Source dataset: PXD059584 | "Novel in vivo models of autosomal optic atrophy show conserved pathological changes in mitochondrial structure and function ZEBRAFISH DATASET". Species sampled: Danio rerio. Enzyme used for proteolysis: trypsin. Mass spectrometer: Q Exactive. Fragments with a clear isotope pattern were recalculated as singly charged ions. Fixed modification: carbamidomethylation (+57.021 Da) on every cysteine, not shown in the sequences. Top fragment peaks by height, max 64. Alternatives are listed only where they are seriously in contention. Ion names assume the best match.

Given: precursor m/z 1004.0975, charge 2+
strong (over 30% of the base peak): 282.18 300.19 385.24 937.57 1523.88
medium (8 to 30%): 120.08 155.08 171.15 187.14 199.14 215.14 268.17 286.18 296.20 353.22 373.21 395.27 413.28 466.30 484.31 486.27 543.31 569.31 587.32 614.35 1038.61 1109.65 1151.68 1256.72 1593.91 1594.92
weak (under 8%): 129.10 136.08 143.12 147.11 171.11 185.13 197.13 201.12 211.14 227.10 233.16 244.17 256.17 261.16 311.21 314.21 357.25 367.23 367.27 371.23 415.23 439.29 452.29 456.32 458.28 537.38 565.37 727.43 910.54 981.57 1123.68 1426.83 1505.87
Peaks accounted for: y1 at 147.11 | y3 at 373.21 | y5 at 543.31 | y6 at 614.35 | y7 at 727.43 | y9 at 937.57 | y10 at 1038.61 | y11 at 1109.65 | y12 at 1256.72 | y14 at 1426.83 | y15 at 1523.88 | y16 at 1594.92 | b2 at 199.14 | b3 at 300.19 | b4 at 413.28 | b5 at 484.31 | y1-H2O at 129.10 | y15-H2O at 1505.87 | b3-H2O at 282.18 | b4-H2O at 395.27 | b5-H2O at 466.30 | a2 at 171.15 | a5 at 456.32 | internal GL-CO at 143.12 | internal PG at 155.08 | internal GL at 171.11 | internal IA at 185.13 | internal TI-CO at 187.14 | internal TI-H2O at 197.13 | internal VT at 201.12 | internal PL at 211.14 | internal TI at 215.14 | internal PE at 227.10 | internal LF-CO at 233.16 | internal LF at 261.16 | internal PGL at 268.17 | internal TIA at 286.18 | internal VTI-H2O at 296.20 | internal VTI at 314.21 | internal PGLF at 415.23 | internal PLLAG at 452.29 | internal PGLFA at 486.27 | internal PLLAGL at 565.37 | internal PGLFAT at 587.32 | immonium F at 120.08
What it could be: {"VVTIAPGLFATPLLAGLPEK": "99%"}
Modifications: none | Monoisotopic mass: 2006.1816 Da | Share of listed intensity explained: 82% | Cleavages seen: 14 of 19 | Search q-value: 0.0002 | Measured neutral mass: 2006.180 Da | Order not fixed by the main ion series: G7-L8, P12-L13, G16-L17, P18-E19